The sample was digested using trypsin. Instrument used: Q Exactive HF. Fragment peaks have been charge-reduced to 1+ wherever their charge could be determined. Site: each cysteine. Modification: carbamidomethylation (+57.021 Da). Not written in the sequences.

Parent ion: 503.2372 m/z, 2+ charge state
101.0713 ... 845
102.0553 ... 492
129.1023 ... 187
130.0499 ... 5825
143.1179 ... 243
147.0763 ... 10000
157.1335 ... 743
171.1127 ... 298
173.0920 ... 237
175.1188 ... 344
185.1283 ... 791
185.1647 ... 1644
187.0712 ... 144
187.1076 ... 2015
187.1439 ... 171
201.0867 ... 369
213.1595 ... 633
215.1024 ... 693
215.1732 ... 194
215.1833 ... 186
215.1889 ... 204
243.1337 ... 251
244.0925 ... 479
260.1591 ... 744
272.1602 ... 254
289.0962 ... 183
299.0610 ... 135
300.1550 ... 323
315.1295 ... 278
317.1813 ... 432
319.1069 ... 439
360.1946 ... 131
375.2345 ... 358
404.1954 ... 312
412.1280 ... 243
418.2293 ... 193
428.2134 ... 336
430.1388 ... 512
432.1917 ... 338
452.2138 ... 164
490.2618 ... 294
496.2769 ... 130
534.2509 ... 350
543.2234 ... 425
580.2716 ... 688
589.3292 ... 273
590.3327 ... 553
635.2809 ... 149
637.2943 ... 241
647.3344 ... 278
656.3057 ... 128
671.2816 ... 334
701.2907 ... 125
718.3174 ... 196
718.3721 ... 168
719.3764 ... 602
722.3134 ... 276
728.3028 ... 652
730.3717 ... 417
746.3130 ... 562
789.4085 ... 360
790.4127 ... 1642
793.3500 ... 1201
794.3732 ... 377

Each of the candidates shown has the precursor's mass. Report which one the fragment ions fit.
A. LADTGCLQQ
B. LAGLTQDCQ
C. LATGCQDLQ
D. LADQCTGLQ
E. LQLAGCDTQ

Option D: LADQCTGLQ. Totals of matched b and y ions: 3 for A, 2 for B, 4 for C, 8 for D and 1 for E.

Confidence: secure, 99%
Fragment assignments: {"imm Q": 101.0713, "y1-NH3": 130.0499, "int(GL-CO)": 143.1179, "y1": 147.0763, "a2": 157.1335, "int(GL)": 171.1127, "b2": 185.1283, "int(AD)": 187.0712, "y2-NH3": 243.1337, "int(DQ)": 244.0925, "y2": 260.1591, "a3": 272.1602, "int(QC)": 289.0962, "b3": 300.1550, "int(ADQ)": 315.1295, "y3": 317.1813, "int(CTG)": 319.1069, "y4": 418.2293, "b4": 428.2134, "int(CTGL)": 432.1917, "b6-H2O": 671.2816, "a7": 718.3174, "b7-H2O": 728.3028, "b7": 746.3130}